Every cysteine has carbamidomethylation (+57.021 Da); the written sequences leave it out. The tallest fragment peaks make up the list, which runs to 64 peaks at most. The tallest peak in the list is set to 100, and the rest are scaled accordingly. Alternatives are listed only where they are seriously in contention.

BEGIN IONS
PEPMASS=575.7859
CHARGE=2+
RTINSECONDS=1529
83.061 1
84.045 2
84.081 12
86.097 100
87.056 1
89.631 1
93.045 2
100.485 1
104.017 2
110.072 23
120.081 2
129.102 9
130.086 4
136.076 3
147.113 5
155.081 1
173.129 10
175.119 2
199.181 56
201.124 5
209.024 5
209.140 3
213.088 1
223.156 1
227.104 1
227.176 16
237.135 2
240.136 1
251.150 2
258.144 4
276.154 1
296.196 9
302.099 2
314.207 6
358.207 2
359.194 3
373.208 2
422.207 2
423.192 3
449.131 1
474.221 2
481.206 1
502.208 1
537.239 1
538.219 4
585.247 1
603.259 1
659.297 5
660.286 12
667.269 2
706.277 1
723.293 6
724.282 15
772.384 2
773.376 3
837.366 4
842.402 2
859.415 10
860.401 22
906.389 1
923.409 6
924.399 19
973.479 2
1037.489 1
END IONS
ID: IISIGEDM[Oxidation]Q[Deamidated]K [99%]
Theoretical neutral mass: 1149.5587 Da
Error: -1.3 ppm
Matched intensity: 76%
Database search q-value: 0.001
Source protein: Protein disulfide-isomerase (M513_06612, A0A085N2H7)
Location: 313-322
Organism: Trichuris suis
Peak assignments: {"immonium E-H2O": 84.045, "immonium K-NH3": 84.081, "immonium L/I": 86.097, "y1-H2O": 129.102, "y1-NH3": 130.086, "y1": 147.113, "internal IS-CO": 173.129, "a2": 199.181, "internal IS": 201.124, "b2": 227.176, "y2-H2O": 258.144, "y2": 276.154, "b3-H2O": 296.196, "internal GED": 302.099, "b3": 314.207, "y3-CH4SO": 359.194, "y3": 423.192, "internal GEDM[Oxidation]": 449.131, "y4-CH4SO": 474.221, "y4": 538.219, "y5-CH4SO": 603.259, "y6-CH4SO": 660.286, "y6-H2O": 706.277, "y6": 724.282, "y7": 837.366, "y8-CH4SO": 860.401, "y8-H2O": 906.389, "y8": 924.399, "y9-CH4SO": 973.479, "y9": 1037.489}

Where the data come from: The biological material was derived from Trichuris suis. The proteins had been digested by trypsin. The spectra were recorded on Q Exactive.